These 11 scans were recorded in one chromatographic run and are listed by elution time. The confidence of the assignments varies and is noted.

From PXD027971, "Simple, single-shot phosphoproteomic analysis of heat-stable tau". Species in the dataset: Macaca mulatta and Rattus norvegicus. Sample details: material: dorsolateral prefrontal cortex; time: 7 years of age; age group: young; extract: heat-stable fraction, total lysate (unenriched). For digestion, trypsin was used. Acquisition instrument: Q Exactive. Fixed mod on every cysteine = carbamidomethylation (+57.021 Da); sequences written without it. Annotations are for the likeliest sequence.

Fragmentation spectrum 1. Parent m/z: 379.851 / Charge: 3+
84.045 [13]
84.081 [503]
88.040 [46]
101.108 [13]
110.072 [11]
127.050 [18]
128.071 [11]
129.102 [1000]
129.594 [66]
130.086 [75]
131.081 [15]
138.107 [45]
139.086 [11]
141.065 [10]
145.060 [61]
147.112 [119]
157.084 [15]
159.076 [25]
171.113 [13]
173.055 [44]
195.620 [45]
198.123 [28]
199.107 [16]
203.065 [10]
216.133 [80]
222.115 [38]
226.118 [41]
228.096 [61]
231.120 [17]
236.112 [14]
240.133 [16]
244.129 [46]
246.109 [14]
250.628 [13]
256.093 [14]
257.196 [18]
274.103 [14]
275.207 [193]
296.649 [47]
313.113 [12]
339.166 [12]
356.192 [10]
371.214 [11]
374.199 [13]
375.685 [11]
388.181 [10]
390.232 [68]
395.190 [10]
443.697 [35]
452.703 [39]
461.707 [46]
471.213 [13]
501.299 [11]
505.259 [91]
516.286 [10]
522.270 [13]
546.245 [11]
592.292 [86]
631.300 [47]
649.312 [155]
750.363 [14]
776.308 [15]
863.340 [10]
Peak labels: 84.081 -> immonium K-NH3, 88.040 -> immonium D, 101.108 -> immonium K, 129.102 -> y1-H2O, 129.594 -> y2-NH3++, 130.086 -> y1-NH3, 138.107 -> y2++, 147.112 -> y1, 195.620 -> y3++, 198.123 -> b2-H2O, 199.107 -> b2-NH3, 216.133 -> b2, 228.096 -> internal-TGS-H2O, 236.112 -> b5-H2O++, 244.129 -> y4-H2O++, 246.109 -> internal-TGS, 256.093 -> internal-DGT-H2O, 257.196 -> y2-H2O, 274.103 -> internal-DGT, 275.207 -> y2, 296.649 -> y5++, 375.685 -> y7++, 388.181 -> b4, 390.232 -> y3, 395.190 -> y8-H2O++, 452.703 -> y9-H2O++, 461.707 -> y9++, 471.213 -> b5-H2O, 505.259 -> y4, 546.245 -> b6, 592.292 -> y5, 631.300 -> y6-H2O, 649.312 -> y6, 750.363 -> y7, 863.340 -> b9
ID: SKDGTGSDDKK - 0.99
Calculated mass: 1136.5309 Da; Share of listed intensity explained: 85%; Residues whose order the peaks leave open: S1-K2, D3-G4

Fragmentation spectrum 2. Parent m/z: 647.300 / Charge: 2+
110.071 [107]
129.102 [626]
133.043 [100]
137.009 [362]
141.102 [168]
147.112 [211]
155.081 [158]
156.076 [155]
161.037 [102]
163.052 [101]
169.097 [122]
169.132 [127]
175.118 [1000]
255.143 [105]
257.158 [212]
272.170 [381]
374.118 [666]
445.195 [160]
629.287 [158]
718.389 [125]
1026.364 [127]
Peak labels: nothing assigned
ID: unassigned

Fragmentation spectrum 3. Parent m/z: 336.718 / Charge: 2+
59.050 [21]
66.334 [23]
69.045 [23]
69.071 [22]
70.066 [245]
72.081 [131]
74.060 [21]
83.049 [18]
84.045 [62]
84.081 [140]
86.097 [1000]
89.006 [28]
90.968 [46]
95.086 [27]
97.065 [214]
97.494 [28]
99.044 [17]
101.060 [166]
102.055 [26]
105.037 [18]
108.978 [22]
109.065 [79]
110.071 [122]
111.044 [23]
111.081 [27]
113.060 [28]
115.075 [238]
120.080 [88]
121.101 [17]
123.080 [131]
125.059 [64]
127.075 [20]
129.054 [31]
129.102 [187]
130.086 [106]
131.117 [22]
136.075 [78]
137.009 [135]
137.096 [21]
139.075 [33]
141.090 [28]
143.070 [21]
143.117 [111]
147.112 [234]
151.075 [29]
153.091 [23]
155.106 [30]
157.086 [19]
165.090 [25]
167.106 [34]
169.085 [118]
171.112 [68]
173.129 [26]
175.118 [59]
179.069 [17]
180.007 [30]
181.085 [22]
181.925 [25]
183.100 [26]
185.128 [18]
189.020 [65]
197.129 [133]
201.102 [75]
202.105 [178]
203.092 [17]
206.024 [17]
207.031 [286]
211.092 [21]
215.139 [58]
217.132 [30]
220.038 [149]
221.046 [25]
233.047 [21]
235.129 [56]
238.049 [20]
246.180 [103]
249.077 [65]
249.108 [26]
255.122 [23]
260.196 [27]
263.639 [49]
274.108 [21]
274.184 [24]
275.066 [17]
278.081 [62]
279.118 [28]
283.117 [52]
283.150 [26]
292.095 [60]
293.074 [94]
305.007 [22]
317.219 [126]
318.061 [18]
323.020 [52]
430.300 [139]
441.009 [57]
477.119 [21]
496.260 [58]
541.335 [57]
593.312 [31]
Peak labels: nothing assigned
ID: no reliable match

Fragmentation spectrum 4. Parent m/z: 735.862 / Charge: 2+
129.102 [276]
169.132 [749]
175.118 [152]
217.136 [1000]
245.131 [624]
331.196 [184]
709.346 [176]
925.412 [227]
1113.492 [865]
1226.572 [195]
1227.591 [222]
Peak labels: 129.102 -> y1-H2O, 217.136 -> a2, 245.131 -> b2, 331.196 -> y3, 709.346 -> y6, 925.412 -> y8, 1113.492 -> y10, 1226.572 -> y11
ID: LMLSTSEYSQSPK - 0.90
Calculated mass: 1469.7072 Da; Share of listed intensity explained: 76%; Residues whose order the peaks leave open: L1-M2, S4-T5, S6-E7, Y8-Q10, S11-K13

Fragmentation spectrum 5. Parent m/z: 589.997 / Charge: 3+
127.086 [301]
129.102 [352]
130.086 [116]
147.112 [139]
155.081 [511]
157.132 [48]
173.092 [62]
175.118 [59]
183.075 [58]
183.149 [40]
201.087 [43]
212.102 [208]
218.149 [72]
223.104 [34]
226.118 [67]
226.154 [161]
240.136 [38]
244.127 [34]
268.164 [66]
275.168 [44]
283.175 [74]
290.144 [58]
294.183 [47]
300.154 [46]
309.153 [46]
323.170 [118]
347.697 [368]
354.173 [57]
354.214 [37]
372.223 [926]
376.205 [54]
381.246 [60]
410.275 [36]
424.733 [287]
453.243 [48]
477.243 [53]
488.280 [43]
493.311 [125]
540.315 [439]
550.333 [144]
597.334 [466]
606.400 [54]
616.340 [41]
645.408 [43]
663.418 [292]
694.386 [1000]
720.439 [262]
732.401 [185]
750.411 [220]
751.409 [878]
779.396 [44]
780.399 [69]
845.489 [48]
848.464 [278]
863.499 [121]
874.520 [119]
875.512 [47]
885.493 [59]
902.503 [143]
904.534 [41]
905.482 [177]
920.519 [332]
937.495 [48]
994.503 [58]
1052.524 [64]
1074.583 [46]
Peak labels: 127.086 -> internal-GP-CO, 129.102 -> y1-H2O, 130.086 -> y1-NH3, 147.112 -> y1, 155.081 -> internal-GP, 173.092 -> a2, 183.075 -> b2-H2O, 201.087 -> b2, 212.102 -> internal-GPG, 218.149 -> y2, 226.118 -> internal-AGP, 226.154 -> internal-PK, 268.164 -> internal-PLG, 275.168 -> y3, 283.175 -> internal-GPK, 309.153 -> internal-GPGP, 323.170 -> internal-PGPA, 347.697 -> y8++, 354.214 -> y4-H2O, 372.223 -> y4, 376.205 -> y9++, 381.246 -> internal-PLGL, 424.733 -> y10++, 453.243 -> y11++, 477.243 -> internal-PGPGPA, 493.311 -> internal-PKPLG, 540.315 -> y6, 597.334 -> y7, 606.400 -> internal-PKPLGL, 694.386 -> y8, 732.401 -> b8-H2O, 750.411 -> b8, 751.409 -> y9, 845.489 -> b9-H2O, 848.464 -> y10, 863.499 -> b9, 902.503 -> b10-H2O, 905.482 -> y11, 920.519 -> b10, 1074.583 -> b12
ID: EAGPKPLGLGPGPGPAPGAK - 0.99
Calculated mass: 1766.9679 Da; Share of listed intensity explained: 82%; Residues whose order the peaks leave open: E1-A2, G3-G8, P15-A16

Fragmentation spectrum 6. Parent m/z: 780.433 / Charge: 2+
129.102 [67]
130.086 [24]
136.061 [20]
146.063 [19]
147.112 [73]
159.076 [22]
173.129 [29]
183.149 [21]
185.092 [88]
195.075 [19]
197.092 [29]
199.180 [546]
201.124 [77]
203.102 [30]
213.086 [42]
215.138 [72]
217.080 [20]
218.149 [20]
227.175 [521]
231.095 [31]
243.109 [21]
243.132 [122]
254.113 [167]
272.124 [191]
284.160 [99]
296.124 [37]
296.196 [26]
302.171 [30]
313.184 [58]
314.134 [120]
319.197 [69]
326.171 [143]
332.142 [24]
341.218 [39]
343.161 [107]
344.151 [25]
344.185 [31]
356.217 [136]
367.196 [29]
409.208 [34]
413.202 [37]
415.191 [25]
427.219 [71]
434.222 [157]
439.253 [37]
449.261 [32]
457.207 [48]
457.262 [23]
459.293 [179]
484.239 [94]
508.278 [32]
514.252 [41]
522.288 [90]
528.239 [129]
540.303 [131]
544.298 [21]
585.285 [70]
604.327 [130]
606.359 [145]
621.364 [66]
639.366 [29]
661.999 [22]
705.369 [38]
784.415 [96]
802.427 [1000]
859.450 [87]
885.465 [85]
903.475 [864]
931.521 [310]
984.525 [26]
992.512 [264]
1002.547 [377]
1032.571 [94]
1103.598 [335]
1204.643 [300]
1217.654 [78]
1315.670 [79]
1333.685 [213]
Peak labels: 129.102 -> y1-H2O, 130.086 -> y1-NH3, 147.112 -> y1, 159.076 -> internal-TG, 185.092 -> internal-TT-H2O, 199.180 -> a2, 201.124 -> y2-NH3, 203.102 -> internal-TT, 213.086 -> internal-ET-H2O, 215.138 -> internal-LE-CO, 217.080 -> internal-DT, 218.149 -> y2, 227.175 -> b2, 231.095 -> internal-ET, 243.132 -> internal-LE, 302.171 -> y3-NH3, 314.134 -> internal-ETT-H2O, 319.197 -> y3, 332.142 -> internal-ETT, 344.185 -> y7-H2O++, 356.217 -> b3, 434.222 -> y4, 439.253 -> b4-H2O, 457.262 -> b4, 484.239 -> internal-PTGID, 540.303 -> b5-H2O, 585.285 -> internal-PTGIDT, 604.327 -> y6, 639.366 -> b6-H2O, 705.369 -> y7, 784.415 -> y8-H2O, 802.427 -> y8, 885.465 -> y9-H2O, 903.475 -> y9, 984.525 -> y10-H2O, 1002.547 -> y10, 1103.598 -> y11, 1204.643 -> y12, 1315.670 -> y13-H2O, 1333.685 -> y13
ID: ILETTVTPTGIDTAK - 0.99
Calculated mass: 1558.8454 Da; Share of listed intensity explained: 68%; Residues whose order the peaks leave open: G10-I11

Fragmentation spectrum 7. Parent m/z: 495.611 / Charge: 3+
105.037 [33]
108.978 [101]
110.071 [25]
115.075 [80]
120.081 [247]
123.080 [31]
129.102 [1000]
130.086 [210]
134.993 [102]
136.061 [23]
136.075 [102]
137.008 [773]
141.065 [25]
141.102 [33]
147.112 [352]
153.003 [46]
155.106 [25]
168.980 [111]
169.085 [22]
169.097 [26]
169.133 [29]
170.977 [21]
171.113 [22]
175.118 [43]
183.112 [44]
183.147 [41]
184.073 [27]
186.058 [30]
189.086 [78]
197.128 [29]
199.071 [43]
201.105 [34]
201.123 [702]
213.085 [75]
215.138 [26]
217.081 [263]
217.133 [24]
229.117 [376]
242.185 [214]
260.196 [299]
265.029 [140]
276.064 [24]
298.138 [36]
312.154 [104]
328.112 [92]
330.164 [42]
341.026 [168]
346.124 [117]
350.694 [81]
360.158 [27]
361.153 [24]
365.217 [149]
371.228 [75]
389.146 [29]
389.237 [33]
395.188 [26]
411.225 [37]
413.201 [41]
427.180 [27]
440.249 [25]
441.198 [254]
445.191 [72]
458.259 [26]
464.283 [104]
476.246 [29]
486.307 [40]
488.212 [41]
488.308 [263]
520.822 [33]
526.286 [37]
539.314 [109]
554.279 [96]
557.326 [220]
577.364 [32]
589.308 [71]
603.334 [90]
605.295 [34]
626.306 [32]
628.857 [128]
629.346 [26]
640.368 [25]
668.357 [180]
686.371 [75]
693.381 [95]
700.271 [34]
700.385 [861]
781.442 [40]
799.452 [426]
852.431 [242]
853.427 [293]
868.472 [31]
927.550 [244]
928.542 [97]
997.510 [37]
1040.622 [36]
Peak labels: 129.102 -> y1-H2O, 130.086 -> y1-NH3, 147.112 -> y1, 169.133 -> internal-VP-CO, 189.086 -> internal-ES-CO, 197.128 -> internal-VP, 199.071 -> internal-ES-H2O, 201.123 -> a2, 213.085 -> internal-PD, 217.081 -> internal-ES, 229.117 -> b2, 242.185 -> y2-H2O, 260.196 -> y2, 298.138 -> b3-H2O, 312.154 -> internal-VPD, 328.112 -> internal-ESE-H2O, 330.164 -> internal-SEI, 346.124 -> internal-ESE, 350.694 -> y6++, 371.228 -> y3-H2O, 389.237 -> y3, 411.225 -> internal-VPDV, 427.180 -> b4-H2O, 440.249 -> internal-KVPD, 441.198 -> internal-PDVE, 445.191 -> b4, 458.259 -> internal-SEIK, 464.283 -> y8++, 488.308 -> y4, 520.822 -> y9++, 554.279 -> internal-PDVEL, 603.334 -> y5, 628.857 -> y11++, 668.357 -> b6-H2O, 686.371 -> b6, 693.381 -> y12++, 700.385 -> y6, 781.442 -> y7-H2O, 799.452 -> y7, 927.550 -> y8, 997.510 -> b9, 1040.622 -> y9
ID: VESEIKVPDVELK - 0.99
Calculated mass: 1483.8134 Da; Share of listed intensity explained: 64%; Residues whose order the peaks leave open: S3-E4

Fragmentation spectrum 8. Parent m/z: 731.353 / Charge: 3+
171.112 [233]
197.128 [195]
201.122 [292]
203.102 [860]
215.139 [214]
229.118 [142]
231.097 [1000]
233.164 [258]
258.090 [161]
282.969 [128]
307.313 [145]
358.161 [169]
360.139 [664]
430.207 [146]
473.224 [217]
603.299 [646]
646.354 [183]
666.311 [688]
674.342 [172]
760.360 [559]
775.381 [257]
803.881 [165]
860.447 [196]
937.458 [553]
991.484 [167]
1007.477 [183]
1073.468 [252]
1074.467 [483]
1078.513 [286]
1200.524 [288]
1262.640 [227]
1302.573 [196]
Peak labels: 201.122 -> internal-IS, 203.102 -> a2, 231.097 -> b2, 258.090 -> internal-PC, 360.139 -> b3, 473.224 -> b4, 760.360 -> y14++, 803.881 -> y15++, 860.447 -> y8, 991.484 -> y9, 1078.513 -> y10, 1262.640 -> y12
ID: TEELISPCALSMSTGPENKK - 0.90
Calculated mass: 2191.0501 Da; Share of listed intensity explained: 46%; Residues whose order the peaks leave open: T1-E2, P7-C8, A9-L10, S13-K20

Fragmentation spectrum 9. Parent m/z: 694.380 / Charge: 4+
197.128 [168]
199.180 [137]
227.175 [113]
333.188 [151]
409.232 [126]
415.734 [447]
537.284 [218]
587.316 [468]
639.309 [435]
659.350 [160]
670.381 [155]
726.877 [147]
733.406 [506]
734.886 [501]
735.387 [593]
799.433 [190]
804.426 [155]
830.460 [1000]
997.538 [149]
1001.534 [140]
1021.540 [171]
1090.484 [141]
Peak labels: 197.128 -> internal-PV, 199.180 -> a2, 227.175 -> b2, 409.232 -> y3, 415.734 -> y8++, 537.284 -> y5, 587.316 -> y11++, 639.309 -> internal-PPTSQQ, 659.350 -> y19+++, 670.381 -> b7, 733.406 -> y7, 734.886 -> y14++, 735.387 -> y14++ M+1, 799.433 -> b8, 830.460 -> y8, 997.538 -> b10
ID: LLEGSLGEPTPVLPPTSQQPPVGAPHR - 0.90
Calculated mass: 2773.4763 Da; Share of listed intensity explained: 86%; Residues whose order the peaks leave open: E3-G7, P9-T10, P11-L13, P14-T16, S17-Q19, P21-V22, G23-A24, P25-R27

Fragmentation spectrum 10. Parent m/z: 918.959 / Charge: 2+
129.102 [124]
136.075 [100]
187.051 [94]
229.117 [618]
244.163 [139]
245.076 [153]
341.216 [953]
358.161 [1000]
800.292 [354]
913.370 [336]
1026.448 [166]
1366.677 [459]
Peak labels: 129.102 -> y1-H2O, 229.117 -> b2, 244.163 -> y2, 245.076 -> internal-DE, 341.216 -> y3, 358.161 -> b3, 1366.677 -> y12
ID: LDEIPDDEDLDLIPPK - 0.90
Calculated mass: 1835.9040 Da; Share of listed intensity explained: 77%; Residues whose order the peaks leave open: L1-D2, P5-I13, P15-K16

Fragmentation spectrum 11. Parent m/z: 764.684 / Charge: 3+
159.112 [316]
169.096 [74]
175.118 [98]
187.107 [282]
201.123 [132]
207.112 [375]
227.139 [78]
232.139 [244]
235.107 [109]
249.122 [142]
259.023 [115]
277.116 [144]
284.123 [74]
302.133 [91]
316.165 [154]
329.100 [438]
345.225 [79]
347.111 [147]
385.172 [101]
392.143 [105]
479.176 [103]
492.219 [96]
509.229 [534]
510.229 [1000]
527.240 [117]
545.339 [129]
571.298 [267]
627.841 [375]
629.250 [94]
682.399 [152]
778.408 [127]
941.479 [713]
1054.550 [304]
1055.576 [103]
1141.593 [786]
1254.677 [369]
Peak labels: nothing assigned
ID: unassigned